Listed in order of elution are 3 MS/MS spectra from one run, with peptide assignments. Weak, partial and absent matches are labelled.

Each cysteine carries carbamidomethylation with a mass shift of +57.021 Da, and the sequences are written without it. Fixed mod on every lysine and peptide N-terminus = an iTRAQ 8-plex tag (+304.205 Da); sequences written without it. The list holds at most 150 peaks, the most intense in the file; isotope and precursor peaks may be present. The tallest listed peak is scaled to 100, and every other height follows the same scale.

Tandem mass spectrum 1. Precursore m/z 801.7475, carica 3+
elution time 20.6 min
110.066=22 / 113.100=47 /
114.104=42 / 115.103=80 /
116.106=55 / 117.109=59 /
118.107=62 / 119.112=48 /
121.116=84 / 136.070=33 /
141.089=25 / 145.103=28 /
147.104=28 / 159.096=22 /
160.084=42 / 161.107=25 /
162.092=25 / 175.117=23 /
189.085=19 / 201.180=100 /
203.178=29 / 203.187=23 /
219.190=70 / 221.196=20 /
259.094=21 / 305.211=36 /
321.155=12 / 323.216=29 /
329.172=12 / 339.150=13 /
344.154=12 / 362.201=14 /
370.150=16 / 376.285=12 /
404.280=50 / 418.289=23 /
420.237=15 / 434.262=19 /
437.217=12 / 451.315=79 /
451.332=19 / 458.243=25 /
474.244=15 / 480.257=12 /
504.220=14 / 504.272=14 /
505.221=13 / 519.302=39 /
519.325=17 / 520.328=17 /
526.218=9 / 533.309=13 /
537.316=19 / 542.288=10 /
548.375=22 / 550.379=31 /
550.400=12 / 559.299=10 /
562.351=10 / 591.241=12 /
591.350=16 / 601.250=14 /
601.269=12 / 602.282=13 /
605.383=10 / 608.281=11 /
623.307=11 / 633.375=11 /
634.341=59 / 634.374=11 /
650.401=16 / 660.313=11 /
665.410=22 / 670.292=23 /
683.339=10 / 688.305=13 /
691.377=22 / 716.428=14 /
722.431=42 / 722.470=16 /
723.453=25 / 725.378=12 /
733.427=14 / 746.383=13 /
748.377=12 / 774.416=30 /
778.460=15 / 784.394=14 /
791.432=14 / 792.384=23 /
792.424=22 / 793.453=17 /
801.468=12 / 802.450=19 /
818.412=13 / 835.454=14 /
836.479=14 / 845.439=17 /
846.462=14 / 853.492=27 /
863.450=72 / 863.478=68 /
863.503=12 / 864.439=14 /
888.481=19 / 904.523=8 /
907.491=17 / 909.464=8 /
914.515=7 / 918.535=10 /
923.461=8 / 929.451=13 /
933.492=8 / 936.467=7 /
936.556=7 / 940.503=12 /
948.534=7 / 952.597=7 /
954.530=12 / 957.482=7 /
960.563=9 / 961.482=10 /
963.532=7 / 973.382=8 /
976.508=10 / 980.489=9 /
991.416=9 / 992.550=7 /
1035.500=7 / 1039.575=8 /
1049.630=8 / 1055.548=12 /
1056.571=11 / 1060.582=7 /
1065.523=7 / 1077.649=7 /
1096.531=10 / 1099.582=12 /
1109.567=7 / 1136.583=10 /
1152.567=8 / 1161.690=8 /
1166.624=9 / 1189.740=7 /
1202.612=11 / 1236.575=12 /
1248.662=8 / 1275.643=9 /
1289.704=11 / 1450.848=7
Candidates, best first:
* VDN[+0.9840]GTAPPSGFDSMGDVK - 90%
Theoretical neutral mass: 2402.1885 Da
Precursor neutral mass: 2402.221 Da
Order taken from the database: G4-A6, P7-G10
Peak assignments: {"114.104": "reporter", "115.103": "reporter", "116.106": "reporter", "117.109": "reporter", "118.107": "reporter", "119.112": "reporter", "121.116": "reporter", "305.211": "cleaved tag", "376.285": "a_1", "404.280": "b_1", "451.315": "y_1", "519.302": "b_2", "550.379": "y_2", "591.241": "internal PSGFDS", "634.341": "b_3", "665.410": "y_3", "722.431": "y_4", "835.454": "y_5-H2O", "845.439": "b_6-H2O", "853.492": "y_5", "863.450": "b_6", "923.461": "y_6-NH3", "940.503": "y_6", "1055.548": "y_7", "1202.612": "y_8"}

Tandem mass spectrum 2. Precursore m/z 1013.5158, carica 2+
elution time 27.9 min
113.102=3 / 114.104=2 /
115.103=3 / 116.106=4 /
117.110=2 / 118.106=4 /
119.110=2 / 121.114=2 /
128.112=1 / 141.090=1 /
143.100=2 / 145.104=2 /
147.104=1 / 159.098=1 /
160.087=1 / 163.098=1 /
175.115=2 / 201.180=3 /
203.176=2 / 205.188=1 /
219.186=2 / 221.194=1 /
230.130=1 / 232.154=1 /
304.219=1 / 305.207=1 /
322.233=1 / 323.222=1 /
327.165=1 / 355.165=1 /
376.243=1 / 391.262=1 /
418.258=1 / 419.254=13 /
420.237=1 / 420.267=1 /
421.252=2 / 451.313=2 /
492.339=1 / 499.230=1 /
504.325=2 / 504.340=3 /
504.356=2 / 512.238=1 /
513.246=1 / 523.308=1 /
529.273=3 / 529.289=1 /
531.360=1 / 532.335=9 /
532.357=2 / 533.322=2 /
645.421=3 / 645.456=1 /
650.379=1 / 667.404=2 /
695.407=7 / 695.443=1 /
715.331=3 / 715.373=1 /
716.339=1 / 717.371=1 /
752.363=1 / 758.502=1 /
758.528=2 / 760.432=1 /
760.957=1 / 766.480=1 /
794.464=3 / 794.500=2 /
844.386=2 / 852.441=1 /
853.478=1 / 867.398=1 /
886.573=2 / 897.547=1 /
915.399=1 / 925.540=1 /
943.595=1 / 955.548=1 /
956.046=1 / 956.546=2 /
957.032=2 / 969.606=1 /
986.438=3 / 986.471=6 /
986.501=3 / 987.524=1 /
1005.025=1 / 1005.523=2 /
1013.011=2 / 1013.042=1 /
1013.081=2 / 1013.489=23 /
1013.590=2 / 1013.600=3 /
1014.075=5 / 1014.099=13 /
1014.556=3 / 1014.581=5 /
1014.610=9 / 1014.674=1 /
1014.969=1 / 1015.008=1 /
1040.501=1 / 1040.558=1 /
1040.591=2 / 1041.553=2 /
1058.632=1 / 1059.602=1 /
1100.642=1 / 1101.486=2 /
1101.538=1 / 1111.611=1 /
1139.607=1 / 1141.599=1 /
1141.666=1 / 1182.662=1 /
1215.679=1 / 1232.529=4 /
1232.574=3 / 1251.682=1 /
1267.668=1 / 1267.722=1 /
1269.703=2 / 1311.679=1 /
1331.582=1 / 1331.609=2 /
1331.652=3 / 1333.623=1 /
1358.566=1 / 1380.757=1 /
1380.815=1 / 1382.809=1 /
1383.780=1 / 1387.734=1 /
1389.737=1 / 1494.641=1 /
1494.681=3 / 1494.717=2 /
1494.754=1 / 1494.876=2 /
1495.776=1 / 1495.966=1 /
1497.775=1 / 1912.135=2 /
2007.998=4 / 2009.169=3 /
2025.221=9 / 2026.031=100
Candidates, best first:
* NLYVMDAAEGESN[-17.0265]GLR - 70%
* none of these - 30%
Precursor neutral mass: 2025.017 Da
Peak assignments: {"113.102": "reporter", "114.104": "reporter", "115.103": "reporter", "116.106": "reporter", "117.110": "reporter", "118.106": "reporter", "119.110": "reporter", "121.114": "reporter", "175.115": "y_1", "391.262": "a_1", "419.254": "b_1", "504.340": "a_2", "512.238": "y_5-NH3", "529.273": "y_5", "532.335": "b_2", "667.404": "a_3", "695.407": "b_3", "715.331": "y_7", "716.339": "y_7 13C", "794.464": "b_4", "844.386": "y_8", "915.399": "y_9", "986.438": "y_10", "1013.489": "precursor++", "1101.486": "y_11", "1232.529": "y_12", "1311.679": "b_9", "1331.582": "y_13", "1494.641": "y_14"}

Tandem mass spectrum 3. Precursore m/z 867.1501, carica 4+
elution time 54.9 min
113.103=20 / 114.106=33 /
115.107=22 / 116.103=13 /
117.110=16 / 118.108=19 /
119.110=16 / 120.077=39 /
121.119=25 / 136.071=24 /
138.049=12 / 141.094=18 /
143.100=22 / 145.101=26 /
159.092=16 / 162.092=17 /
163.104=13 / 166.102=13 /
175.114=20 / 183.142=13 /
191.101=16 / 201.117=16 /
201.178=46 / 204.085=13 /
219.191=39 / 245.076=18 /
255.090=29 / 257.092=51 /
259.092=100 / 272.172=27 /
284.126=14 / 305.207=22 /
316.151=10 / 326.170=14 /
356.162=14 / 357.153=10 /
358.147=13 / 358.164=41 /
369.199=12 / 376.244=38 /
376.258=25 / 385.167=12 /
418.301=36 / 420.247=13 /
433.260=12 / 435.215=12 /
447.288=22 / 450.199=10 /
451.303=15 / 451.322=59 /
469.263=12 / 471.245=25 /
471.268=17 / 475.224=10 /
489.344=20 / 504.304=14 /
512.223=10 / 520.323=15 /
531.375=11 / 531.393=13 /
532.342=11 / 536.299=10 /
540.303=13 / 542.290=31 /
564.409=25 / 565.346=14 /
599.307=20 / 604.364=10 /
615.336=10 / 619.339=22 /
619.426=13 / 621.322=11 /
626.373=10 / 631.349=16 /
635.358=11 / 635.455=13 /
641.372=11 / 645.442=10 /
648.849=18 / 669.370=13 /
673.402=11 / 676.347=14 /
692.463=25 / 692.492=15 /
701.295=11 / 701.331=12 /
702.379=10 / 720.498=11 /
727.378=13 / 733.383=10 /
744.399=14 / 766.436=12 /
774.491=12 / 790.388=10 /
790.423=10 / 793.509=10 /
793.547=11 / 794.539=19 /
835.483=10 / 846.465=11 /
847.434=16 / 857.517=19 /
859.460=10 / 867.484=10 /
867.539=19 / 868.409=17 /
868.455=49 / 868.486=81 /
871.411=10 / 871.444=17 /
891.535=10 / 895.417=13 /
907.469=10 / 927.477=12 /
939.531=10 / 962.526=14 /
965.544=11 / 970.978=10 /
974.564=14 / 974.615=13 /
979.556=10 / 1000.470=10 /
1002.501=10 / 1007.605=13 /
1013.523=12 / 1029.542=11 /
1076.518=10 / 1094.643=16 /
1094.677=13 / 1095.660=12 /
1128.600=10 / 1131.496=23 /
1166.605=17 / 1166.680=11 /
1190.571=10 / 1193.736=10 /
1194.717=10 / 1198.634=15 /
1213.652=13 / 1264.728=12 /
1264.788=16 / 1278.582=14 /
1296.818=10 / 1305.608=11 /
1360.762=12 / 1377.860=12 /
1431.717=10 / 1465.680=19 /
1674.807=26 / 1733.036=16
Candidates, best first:
* AAGDGGGGNN[+0.9840]GGDEEIDPLDAFMEGIHEEMR - 25%
* AAGDGGGGNNGGDEEIDPLDAFMEGIHEEMR selected as M+1 - 15%
* none of these - 60%
Deamidation and a 13C precursor both add about 1 Da.
Precursor neutral mass: 3464.571 Da
Peak assignments (top candidate): {"113.103": "reporter", "114.106": "reporter", "115.107": "reporter", "116.103": "reporter", "117.110": "reporter", "118.108": "reporter", "119.110": "reporter", "121.119": "reporter", "376.244": "b_1", "447.288": "b_2", "504.304": "b_3", "619.339": "b_4", "676.347": "b_5", "701.295": "y_5", "733.383": "b_6", "790.388": "b_7", "847.434": "b_8", "871.411": "y_7", "895.417": "y_15++", "1000.470": "y_8", "1131.496": "y_9", "1278.582": "y_10"}

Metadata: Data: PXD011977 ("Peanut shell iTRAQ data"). This one is from Arachis hypogaea. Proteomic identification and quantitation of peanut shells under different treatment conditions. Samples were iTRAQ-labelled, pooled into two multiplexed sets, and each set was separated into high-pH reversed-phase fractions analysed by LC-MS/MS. Sample details: run type: fraction series; material: shell; extract: high-pH reversed-phase peptide fraction; itraq channels: mixed treatment conditions. Digestion: trypsin. Source instrument: TripleTOF 5600.